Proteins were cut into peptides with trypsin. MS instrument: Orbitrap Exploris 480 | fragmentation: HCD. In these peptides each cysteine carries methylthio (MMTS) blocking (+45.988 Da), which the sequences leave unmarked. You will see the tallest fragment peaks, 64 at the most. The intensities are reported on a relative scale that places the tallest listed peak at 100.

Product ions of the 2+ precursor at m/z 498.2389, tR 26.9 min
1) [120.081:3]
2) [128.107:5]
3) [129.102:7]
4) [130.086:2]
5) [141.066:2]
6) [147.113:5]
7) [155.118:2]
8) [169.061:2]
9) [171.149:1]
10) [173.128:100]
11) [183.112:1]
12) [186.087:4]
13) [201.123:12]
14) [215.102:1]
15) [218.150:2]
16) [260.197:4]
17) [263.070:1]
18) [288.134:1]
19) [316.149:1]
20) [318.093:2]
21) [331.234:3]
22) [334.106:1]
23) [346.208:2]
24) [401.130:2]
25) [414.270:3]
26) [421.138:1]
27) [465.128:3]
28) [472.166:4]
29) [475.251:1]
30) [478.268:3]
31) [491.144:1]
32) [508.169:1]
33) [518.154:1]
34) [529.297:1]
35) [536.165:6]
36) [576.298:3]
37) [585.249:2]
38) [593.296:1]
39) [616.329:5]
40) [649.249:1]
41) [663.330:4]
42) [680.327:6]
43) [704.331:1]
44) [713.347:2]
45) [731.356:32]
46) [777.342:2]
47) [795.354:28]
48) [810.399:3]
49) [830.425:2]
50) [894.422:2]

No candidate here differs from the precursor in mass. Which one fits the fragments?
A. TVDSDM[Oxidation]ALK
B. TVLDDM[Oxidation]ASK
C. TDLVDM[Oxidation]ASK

(A)

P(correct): 0.99
Annotation: 129.102 = y1-H2O | 130.086 = y1-NH3 | 147.113 = y1 | 173.128 = a2 | 183.112 = b2-H2O | 201.123 = b2 | 215.102 = int. VD | 260.197 = y2 | 263.070 = int. DM[Oxidation] | 316.149 = b3 | 318.093 = int. DSD | 331.234 = y3 | 334.106 = int. DM[Oxidation]A | 414.270 = y4-CH4SO | 421.138 = int. SDM[Oxidation]A | 465.128 = int. DSDM[Oxidation] | 478.268 = y4 | 529.297 = y5-CH4SO | 593.296 = y5 | 616.329 = y6-CH4SO | 680.327 = y6 | 731.356 = y7-CH4SO | 777.342 = y7-H2O | 795.354 = y7 | 830.425 = y8-CH4SO | 894.422 = y8